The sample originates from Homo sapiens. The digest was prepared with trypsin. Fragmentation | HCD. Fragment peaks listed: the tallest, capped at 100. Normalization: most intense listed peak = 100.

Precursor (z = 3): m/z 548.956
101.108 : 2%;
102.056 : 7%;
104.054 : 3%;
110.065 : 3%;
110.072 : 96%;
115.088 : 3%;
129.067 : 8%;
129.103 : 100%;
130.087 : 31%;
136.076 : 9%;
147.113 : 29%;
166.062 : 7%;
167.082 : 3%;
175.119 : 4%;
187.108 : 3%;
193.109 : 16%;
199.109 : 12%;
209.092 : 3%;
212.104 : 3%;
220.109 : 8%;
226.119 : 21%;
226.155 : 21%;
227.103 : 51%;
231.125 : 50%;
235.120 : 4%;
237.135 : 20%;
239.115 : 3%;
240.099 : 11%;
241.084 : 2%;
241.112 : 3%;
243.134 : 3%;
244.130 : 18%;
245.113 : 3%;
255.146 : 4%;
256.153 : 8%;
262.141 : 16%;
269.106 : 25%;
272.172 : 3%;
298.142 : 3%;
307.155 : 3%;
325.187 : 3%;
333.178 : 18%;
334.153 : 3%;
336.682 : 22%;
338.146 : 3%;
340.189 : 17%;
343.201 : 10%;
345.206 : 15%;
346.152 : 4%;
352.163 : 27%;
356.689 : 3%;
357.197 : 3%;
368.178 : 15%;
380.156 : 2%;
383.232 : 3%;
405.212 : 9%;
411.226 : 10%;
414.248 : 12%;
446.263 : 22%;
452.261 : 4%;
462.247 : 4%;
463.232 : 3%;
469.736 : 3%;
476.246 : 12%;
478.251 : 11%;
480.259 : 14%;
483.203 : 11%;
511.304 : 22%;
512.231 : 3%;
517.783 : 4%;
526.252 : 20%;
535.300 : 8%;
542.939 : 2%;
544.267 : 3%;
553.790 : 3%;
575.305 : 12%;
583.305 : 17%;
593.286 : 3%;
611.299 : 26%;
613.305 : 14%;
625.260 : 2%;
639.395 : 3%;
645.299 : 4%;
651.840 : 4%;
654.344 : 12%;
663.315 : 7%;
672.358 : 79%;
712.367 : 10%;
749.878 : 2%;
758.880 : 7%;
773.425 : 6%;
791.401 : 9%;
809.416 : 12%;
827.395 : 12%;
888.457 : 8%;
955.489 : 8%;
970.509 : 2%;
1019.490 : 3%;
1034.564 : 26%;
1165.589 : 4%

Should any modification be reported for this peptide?
No reportable modification.

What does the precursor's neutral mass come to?
The expression (m/z − 1.00728) × 3 evaluates to 1643.846 Da.

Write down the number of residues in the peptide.
14 residues in total.

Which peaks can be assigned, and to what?
129.10 is y1-18; 110.07 is immonium H; 672.36 is y6; 227.10 is b2-17; 130.09 is y1-17; 147.11 is y1; 352.16 is DVH internal; 1034.56 is y9; 611.30 is b5; 269.11 is HM internal; 446.26 is y4; 336.68 is y6^2+; 226.16 is PK internal; 226.12 is b2-18; 237.14 is VH internal; 526.25 is PELAD internal; 333.18 is y3; 244.13 is b2; 340.19 is PEL internal; 583.31 is y10^2+; 262.14 is y2; 368.18 is VHM internal; 480.26 is b4; 809.42 is y7; 575.31 is y5; 654.34 is y6-18; 478.25 is b8-18^2+; 483.20 is DVHM internal; 343.20 is b3; 411.23 is PELA internal; 791.40 is y7-18; 405.21 is y7^2+; 955.49 is b8-18; 102.06 is immonium E; 758.88 is y13^2+; 462.25 is b4-18; 235.12 is HP internal; 517.78 is y9^2+; 452.26 is a4; 651.84 is y11^2+; 593.29 is b5-18; 325.19 is b3-18; 241.11 is HM-28 internal; 243.13 is EL internal; 104.05 is immonium M; 245.11 is y2-17; 463.23 is b4-17; 357.20 is MPK internal; 101.11 is a1; 749.88 is b13^2+

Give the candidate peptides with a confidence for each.
KDVHMPKHPELADK (0.99)

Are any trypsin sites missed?
Yes, 2; the enzyme did not cut after K1 and K7.

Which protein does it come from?
Putative ribosomal protein eS10-like (RPS10P5, Q9NQ39), residues 25 to 38 (other genes whose proteins hold it: 1).